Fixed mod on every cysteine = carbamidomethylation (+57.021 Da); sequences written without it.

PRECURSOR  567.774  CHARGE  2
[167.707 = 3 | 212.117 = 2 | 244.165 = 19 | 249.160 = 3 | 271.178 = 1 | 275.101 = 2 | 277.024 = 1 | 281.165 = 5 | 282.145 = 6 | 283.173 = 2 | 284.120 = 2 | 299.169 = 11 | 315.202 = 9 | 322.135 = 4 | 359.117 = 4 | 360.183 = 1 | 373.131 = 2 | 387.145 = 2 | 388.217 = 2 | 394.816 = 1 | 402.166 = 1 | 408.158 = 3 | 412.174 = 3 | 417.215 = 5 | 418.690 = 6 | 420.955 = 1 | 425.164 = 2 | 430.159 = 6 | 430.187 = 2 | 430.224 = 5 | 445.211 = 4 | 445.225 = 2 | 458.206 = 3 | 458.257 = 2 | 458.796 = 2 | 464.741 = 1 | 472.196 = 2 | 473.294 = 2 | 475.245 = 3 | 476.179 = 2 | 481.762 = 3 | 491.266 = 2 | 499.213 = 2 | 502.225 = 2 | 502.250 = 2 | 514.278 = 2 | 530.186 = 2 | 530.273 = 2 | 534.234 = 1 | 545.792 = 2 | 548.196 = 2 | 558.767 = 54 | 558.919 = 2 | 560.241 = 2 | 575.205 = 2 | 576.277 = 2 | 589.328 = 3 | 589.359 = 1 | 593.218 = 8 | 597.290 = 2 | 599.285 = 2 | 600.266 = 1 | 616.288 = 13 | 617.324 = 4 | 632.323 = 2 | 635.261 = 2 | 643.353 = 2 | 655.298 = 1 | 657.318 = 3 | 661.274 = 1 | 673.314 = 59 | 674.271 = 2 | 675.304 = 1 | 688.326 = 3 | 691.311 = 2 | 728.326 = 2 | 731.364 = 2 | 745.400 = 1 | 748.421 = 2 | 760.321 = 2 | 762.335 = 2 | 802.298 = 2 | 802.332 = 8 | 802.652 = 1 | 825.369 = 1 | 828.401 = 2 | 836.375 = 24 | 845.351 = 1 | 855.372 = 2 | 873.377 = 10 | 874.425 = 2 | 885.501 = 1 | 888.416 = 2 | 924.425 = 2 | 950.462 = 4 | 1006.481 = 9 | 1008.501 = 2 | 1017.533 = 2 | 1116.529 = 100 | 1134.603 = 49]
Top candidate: QGLYGGEDAPK
Probability: 0.99
PTMs: none
Molecular formula: C49H75N13O18
Monoisotopic mass: 1133.5353 Da
Intensity explained: 45%
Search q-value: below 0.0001
Taxon: Caulobacter vibrioides
Neutral mass: 1133.533 Da
Assigned peaks: 244.165 y2, 315.202 y3, 430.224 y4, 616.288 y6, 673.314 y7, 836.375 y8, 418.690 y8²⁺, 1006.481 y10, 299.169 b3, 576.277 b6, 655.298 y7-H2O, 281.165 b3-H2O, 282.145 b3-NH3, 445.211 b4-NH3, 502.225 b5-NH3, 802.332 b8-H2O, 873.377 b9-H2O, 271.178 a3, 558.767 p-H2O²⁺, 359.117 internal GGED, 373.131 internal GEDA

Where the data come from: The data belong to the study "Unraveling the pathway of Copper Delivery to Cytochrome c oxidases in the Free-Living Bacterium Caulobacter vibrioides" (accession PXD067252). The sample was prepared from Caulobacter vibrioides NA1000. Protease: trypsin. Tandem mass spectra were obtained on timsTOF Pro.